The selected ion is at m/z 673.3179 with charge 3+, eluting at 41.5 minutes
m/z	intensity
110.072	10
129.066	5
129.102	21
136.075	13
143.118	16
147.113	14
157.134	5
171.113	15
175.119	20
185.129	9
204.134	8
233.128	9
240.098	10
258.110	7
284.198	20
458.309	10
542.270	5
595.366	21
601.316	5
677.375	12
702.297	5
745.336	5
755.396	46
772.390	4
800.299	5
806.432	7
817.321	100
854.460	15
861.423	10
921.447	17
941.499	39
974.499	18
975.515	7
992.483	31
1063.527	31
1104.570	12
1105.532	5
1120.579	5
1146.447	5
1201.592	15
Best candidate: RPSSNC[+57.0215]DPYSVC[+57.0215]HALVR
Probability correct: 0.99
Modified residues: carbamidomethylation on C6 and carbamidomethylation on C12 | Molecular formula: C83H132N28O27S2 | Explained intensity: 55% | Backbone bonds with an ion: 10 of 16 | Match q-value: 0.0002 | Protein: glutamine synthetase (410066, A0A7M7IHS6) | Measured neutral mass: 2016.932 Da | Residues the ladder does not order: R1-N5, A14-V16
Matched peaks:
- 110.072: imm. H
- 136.075: imm. Y
- 157.134: int(AL-CO)
- 175.119: y(1)
- 185.129: int(AL)
- 458.309: y(4)
- 542.270: b(5)
- 595.366: y(5)
- 601.316: y(10)++
- 702.297: b(6)
- 755.396: y(6)
- 800.299: b(7)-NH3
- 817.321: b(7)
- 854.460: y(7)
- 941.499: y(8)
- 1104.570: y(9)
- 1146.447: b(10)-H2O
- 1201.592: y(10)
Probably co-isolated: GILAADESTATIGK (2+), giving y(1) 147.113, b(2) 171.113, y(2) 204.134, b(3) 284.198, y(9) 921.447, y(10) 992.483, y(11) 1063.527

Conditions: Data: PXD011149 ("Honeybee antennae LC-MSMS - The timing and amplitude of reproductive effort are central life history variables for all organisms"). The sample material stems from Apis mellifera. For digestion, trypsin was used. Which instrument? Q Exactive.